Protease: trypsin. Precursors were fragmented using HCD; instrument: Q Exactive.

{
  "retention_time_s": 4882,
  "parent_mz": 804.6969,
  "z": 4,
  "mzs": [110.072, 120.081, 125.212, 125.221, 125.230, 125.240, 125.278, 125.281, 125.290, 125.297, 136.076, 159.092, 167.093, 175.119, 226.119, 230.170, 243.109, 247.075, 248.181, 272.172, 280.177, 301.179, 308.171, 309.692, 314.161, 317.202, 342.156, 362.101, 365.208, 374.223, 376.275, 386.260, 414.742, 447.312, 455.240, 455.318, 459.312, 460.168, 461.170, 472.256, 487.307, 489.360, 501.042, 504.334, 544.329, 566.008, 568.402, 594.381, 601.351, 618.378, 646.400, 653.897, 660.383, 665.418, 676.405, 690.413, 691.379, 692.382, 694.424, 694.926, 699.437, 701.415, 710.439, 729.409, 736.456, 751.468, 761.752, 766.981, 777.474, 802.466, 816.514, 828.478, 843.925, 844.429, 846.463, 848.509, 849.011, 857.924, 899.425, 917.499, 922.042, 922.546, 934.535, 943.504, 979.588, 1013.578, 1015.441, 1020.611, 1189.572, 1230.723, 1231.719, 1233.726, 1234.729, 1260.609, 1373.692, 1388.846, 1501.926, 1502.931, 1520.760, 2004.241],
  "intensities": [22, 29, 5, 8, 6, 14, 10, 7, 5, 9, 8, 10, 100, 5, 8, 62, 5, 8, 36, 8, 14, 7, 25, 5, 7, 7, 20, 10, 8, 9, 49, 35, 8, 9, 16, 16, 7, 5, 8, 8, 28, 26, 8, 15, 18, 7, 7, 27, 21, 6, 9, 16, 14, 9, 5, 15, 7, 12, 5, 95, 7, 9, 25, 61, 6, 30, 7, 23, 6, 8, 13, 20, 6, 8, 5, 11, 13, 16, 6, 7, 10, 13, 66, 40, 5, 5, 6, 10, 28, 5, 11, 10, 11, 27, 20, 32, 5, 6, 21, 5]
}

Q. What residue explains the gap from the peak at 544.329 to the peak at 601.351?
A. The difference is 57.022, which corresponds to glycine (G), residue mass 57.021.

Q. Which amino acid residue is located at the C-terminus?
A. Lysine (K).

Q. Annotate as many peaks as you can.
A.
  110.072 immonium H
  120.081 immonium F
  159.092 immonium W
  230.170 tag ion
  243.109 internal GGQ
  247.075 internal DM
  280.177 internal H(cam)L-CO
  308.171 internal H(cam)L
  314.161 internal FH(cam)-CO
  317.202 b1
  342.156 internal FH(cam)
  362.101 internal DMD
  374.223 b2
  376.275 y1
  455.240 internal LFH(cam)
  455.318 internal PK(tmt)
  459.312 a3
  461.170 internal VDMD
  487.307 b3
  504.334 y2
  544.329 b4
  566.008 y9³⁺
  568.402 internal LPK(tmt)
  601.351 b5
  646.400 y6²⁺
  676.405 y12³⁺
  690.413 y3
  694.926 y7²⁺
  699.437 internal PK(tmt)PF
  701.415 a6
  729.409 b6
  751.468 y8²⁺
  828.478 b7
  848.509 y9²⁺
  849.011 y9²⁺+i
  857.924 b14²⁺
  917.499 y5-NH3
  922.042 y10²⁺
  922.546 y10²⁺+i
  934.535 y5
  943.504 b8
  1013.578 internal PK(tmt)PFWQ
  1189.572 b10
  1260.609 b11
  1373.692 b12
  1388.846 y7
  1501.926 y8
  1502.931 y8+i
  1520.760 b13

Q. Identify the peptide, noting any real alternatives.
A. (tmt)-SGLGGQVDMDALFH(cam)LPK(tmt)PFWQK(tmt)
Reliability: probable
Competing matches: -

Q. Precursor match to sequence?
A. The error is +0.5 ppm, given a calculated m/z of 804.6965.

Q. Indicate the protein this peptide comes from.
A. phosphoenolpyruvate carboxykinase (GTP) (A0A8C5AM35), residues 587 to 608; the same sequence is also encoded elsewhere (other genes: 3).